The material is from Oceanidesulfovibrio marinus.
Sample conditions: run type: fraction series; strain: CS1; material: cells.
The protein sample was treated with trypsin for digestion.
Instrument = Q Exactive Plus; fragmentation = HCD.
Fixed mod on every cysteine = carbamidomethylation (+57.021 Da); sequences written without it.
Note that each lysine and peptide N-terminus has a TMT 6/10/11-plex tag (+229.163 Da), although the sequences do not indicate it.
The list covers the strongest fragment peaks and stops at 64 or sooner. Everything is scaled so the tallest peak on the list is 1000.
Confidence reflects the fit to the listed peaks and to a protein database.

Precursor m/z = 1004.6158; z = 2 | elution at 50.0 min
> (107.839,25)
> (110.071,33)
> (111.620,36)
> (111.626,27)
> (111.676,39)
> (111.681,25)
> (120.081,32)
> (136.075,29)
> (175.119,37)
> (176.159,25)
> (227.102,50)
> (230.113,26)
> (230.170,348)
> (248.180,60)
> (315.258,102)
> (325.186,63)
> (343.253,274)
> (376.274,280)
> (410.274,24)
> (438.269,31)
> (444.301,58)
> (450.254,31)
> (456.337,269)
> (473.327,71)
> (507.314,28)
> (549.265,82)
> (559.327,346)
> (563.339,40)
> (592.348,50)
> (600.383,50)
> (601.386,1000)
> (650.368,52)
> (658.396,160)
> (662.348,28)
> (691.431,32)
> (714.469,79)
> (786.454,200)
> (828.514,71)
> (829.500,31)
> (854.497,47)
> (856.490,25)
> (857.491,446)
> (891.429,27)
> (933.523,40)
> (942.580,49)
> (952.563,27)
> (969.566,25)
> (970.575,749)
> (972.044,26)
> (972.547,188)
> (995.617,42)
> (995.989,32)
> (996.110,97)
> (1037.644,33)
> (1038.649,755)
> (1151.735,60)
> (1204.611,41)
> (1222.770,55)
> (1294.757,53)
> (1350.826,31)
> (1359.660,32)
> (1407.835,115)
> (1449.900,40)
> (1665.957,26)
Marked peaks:
mz,ion
376.274,y1
601.386,y3
714.469,y4
828.514,y5
1038.649,y7
1151.735,y8
1222.770,y9
1350.826,y10
1449.900,y11
1665.957,y13
343.253,b1
444.301,b2
559.327,b3
658.396,b4
786.454,b5
857.491,b6
970.575,b7
1294.757,b10
1407.835,b11
952.563,b7-H2O
315.258,a1
829.500,a6
942.580,a7
325.186,int. PLN
438.269,int. IPLN
230.170,tag ion
Peptide call: ITDVQAIPLNIPQK
Confidence: 99%
Molecular formula: C86[13C]8H160N20[15N]2O25; Calculated monoisotopic mass: 2007.2134 Da; Matched intensity: 75%; Backbone bonds with an ion: 11 of 13; Precursor neutral mass: 2007.217 Da